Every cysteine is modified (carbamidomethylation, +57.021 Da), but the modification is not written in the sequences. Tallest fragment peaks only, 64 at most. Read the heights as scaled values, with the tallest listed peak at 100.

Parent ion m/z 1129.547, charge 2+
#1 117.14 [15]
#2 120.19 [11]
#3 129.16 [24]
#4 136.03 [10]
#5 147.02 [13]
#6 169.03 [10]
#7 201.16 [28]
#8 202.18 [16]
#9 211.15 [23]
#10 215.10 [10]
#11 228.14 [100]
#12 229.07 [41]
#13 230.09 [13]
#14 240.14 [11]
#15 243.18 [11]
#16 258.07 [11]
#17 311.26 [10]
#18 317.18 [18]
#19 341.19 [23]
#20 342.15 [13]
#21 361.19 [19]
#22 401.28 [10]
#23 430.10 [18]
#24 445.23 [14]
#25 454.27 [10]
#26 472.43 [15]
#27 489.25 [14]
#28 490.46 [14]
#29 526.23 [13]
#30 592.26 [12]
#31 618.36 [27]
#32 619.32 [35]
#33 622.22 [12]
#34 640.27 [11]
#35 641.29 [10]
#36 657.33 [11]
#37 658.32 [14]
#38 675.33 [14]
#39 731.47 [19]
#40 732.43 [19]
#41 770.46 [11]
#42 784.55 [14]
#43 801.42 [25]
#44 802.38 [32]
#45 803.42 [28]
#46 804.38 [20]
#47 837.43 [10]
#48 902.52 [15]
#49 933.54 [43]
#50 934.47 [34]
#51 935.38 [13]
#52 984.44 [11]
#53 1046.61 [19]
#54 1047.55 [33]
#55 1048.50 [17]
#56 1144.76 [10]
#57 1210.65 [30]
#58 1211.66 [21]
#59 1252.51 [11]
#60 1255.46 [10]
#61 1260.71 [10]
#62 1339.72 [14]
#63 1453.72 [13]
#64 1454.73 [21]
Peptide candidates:
- VQLSNDFDEYIMAIEQ(deam)TIK 0.90
PTMs: deamidation on Q16
Formula: C100H156N22O35S
Calculated mass: 2257.0824 Da
Organism: Homo sapiens
Stretches of unproven order: V1-Q2, S4-D6, I11-M12, E15-Q16, T17-I18
Ions assigned:
#1 117.14 [15] "unknown"
#2 120.19 [11] "imm F"
#3 129.16 [24] "y1-H2O"
#4 136.03 [10] "imm Y"
#5 147.02 [13] "y1"
#6 169.03 [10] "unknown"
#7 201.16 [28] "unknown"
#8 202.18 [16] "unknown"
#9 211.15 [23] "b2-NH3"
#10 215.10 [10] "unknown"
#11 228.14 [100] "b2"
#12 229.07 [41] "unknown"
#13 230.09 [13] "unknown"
#14 240.14 [11] "unknown"
#15 243.18 [11] "y2-NH3"
#16 258.07 [11] "unknown"
#17 311.26 [10] "unknown"
#18 317.18 [18] "unknown"
#19 341.19 [23] "b3"
#20 342.15 [13] "unknown"
#21 361.19 [19] "y3"
#22 401.28 [10] "unknown"
#23 430.10 [18] "unknown"
#24 445.23 [14] "unknown"
#25 454.27 [10] "unknown"
#26 472.43 [15] "unknown"
#27 489.25 [14] "unknown"
#28 490.46 [14] "unknown"
#29 526.23 [13] "unknown"
#30 592.26 [12] "unknown"
#31 618.36 [27] "unknown"
#32 619.32 [35] "y5"
#33 622.22 [12] "unknown"
#34 640.27 [11] "b6-NH3"
#35 641.29 [10] "unknown"
#36 657.33 [11] "b6"
#37 658.32 [14] "unknown"
#38 675.33 [14] "unknown"
#39 731.47 [19] "unknown"
#40 732.43 [19] "y6"
#41 770.46 [11] "unknown"
#42 784.55 [14] "unknown"
#43 801.42 [25] "y13^2+"
#44 802.38 [32] "unknown"
#45 803.42 [28] "y7"
#46 804.38 [20] "b7"
#47 837.43 [10] "unknown"
#48 902.52 [15] "unknown"
#49 933.54 [43] "unknown"
#50 934.47 [34] "unknown"
#51 935.38 [13] "unknown"
#52 984.44 [11] "unknown"
#53 1046.61 [19] "unknown"
#54 1047.55 [33] "y9"
#55 1048.50 [17] "unknown"
#56 1144.76 [10] "unknown"
#57 1210.65 [30] "y10"
#58 1211.66 [21] "y10 isotope"
#59 1252.51 [11] "unknown"
#60 1255.46 [10] "unknown"
#61 1260.71 [10] "unknown"
#62 1339.72 [14] "y11"
#63 1453.72 [13] "unknown"
#64 1454.73 [21] "y12"

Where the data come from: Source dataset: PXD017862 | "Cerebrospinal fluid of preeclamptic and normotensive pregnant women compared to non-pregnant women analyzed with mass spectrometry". Organism(s): Homo sapiens. Sample details: material: cerebrospinal fluid; clinical group: non-pregnant. Proteins were cut into peptides with trypsin. Acquisition: HCD on Orbitrap Fusion Lumos. Fragment masses are of low resolution, good to about 0.5 m/z.